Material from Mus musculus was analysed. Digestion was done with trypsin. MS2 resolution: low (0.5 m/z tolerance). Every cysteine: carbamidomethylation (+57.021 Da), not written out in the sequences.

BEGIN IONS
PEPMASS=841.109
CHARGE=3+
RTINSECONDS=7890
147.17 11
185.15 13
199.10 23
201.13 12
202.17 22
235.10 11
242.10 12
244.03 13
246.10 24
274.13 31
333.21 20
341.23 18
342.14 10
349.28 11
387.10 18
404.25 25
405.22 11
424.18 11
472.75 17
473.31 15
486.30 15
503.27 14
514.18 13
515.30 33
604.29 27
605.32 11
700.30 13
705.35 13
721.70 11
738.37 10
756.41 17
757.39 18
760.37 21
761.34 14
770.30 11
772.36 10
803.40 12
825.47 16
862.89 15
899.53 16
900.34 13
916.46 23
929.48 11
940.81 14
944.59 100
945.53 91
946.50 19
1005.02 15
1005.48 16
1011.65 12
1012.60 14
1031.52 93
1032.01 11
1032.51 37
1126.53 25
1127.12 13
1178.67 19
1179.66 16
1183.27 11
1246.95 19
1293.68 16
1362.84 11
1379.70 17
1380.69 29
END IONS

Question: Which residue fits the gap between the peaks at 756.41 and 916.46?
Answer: With a residue mass of 160.03, cysteine (C) with carbamidomethylation matches the gap of 160.05.

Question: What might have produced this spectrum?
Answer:
1. ENKATLVCLISNFSPSGVTVAWK (very high)

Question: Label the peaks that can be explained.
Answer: y1 = 147.17, y2 = 333.21, y3 = 404.25, y4 = 503.27, y5 = 604.29, y7 = 760.37, y9 = 944.59, y9²⁺ = 472.75, y10 = 1031.52, y11 = 1178.67, y13 = 1379.70, y15²⁺ = 803.40, b2 = 244.03, b7 = 756.41, b8 = 916.46, b9²⁺ = 515.30, y4-NH3 = 486.30, y5+i = 605.32, y7+i = 761.34, y11+i = 1179.66